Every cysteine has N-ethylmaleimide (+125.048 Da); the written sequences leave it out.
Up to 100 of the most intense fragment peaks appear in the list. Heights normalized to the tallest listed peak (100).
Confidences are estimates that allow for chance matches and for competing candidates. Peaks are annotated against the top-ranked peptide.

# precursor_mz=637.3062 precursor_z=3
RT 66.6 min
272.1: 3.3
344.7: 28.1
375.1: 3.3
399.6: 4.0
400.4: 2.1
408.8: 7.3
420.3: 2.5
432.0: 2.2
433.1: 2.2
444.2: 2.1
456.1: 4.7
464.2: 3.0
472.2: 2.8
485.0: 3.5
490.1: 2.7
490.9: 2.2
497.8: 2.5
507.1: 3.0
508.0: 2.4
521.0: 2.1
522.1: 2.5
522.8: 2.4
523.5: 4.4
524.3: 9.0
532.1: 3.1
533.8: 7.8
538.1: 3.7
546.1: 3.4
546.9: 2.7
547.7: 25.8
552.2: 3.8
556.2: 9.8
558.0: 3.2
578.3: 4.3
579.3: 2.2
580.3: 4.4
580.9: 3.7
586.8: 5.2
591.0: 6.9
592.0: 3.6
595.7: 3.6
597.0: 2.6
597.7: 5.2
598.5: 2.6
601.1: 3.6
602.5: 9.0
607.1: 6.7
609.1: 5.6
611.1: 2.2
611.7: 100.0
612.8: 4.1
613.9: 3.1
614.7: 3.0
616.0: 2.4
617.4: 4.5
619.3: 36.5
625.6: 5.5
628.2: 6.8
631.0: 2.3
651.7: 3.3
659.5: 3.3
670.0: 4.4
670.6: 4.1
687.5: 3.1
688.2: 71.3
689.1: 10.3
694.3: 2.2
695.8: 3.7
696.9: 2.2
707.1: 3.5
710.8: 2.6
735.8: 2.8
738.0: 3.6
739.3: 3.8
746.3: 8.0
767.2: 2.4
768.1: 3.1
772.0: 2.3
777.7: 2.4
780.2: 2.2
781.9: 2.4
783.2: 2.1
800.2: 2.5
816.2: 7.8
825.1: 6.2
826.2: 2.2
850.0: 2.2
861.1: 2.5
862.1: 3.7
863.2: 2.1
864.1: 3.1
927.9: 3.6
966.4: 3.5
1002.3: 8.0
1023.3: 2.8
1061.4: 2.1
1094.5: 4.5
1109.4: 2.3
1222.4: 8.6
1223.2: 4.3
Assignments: y3 at 375.1, y5 at 591.0, y6 at 688.2, y6++ at 344.7, y7 at 816.2, b5 at 607.1, b8 at 1023.3, b9++ at 547.7, b10 at 1222.4, b10++ at 611.7, b10-H2O++ at 602.5, y6 isotope at 689.1, b10 isotope at 1223.2
Matches:
* ALHWVMCGAQPTDTVR (99%)
Modifications: only the fixed ones
Theoretical neutral mass: 1908.8975 Da
Bonds covered: 6 of 15
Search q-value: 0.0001
Measured neutral mass: 1908.897 Da

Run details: Enzyme: trypsin. Spectra were acquired by CID fragmentation; the instrument was Orbitrap Fusion Lumos. Fragment masses are of low resolution, good to about 0.5 m/z.